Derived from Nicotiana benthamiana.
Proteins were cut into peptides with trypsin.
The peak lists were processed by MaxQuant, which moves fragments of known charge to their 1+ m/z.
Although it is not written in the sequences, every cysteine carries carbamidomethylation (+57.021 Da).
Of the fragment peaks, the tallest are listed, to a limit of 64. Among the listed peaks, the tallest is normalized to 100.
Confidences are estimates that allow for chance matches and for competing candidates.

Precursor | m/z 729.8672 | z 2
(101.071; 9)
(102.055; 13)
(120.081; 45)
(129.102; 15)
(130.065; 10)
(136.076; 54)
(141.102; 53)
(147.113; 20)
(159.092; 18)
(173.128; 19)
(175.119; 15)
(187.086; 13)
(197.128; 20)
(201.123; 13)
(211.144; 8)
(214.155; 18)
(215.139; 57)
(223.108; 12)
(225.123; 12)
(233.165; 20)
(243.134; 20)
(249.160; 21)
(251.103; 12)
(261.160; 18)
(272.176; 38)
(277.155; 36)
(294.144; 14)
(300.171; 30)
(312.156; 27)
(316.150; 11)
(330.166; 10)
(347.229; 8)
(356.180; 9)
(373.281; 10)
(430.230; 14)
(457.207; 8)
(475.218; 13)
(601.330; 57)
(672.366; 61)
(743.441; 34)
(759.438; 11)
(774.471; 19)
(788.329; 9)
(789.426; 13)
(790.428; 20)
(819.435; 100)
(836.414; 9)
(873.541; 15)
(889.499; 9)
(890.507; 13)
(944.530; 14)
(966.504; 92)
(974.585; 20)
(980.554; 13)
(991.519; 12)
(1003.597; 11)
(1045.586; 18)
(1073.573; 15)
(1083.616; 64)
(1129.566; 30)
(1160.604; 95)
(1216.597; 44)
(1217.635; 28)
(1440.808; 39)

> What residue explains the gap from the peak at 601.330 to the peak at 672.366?
It works out to 71.036, which fits alanine (A) (residue mass 71.037).

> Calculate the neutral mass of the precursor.
1457.720 Da, from (m/z − 1.00728) × 2.

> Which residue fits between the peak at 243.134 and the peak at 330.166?
Taking the difference yields 87.032, in agreement with serine (S), residue mass 87.032.

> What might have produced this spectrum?
* EISYFFAPEVTR	99%

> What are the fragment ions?
y1 175.119
y5 601.330
y6 672.366
y7 819.435
y8 966.504
y9 1129.566
y10 1216.597
b2 243.134
b3 330.166
b2-18 225.123
b3-18 312.156
b4-18 475.218
a1 102.055
a2 215.139
internal IS-28 173.128
internal IS 201.123
internal SY-28 223.108
internal SY 251.103
F immonium 120.081
Y immonium 136.076

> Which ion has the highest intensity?
m/z 819.435 is y7: the last 7 residues (FAPEVTR), charge 1+.

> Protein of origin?
Histone H3-like centromeric protein CENH3 (NsCENH3, B7XEI8, Nicotiana sylvestris), residues 92 to 103.

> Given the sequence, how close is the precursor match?
The calculated m/z is 729.8668, so the error is +0.5 ppm.

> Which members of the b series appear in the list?
b2 and b3.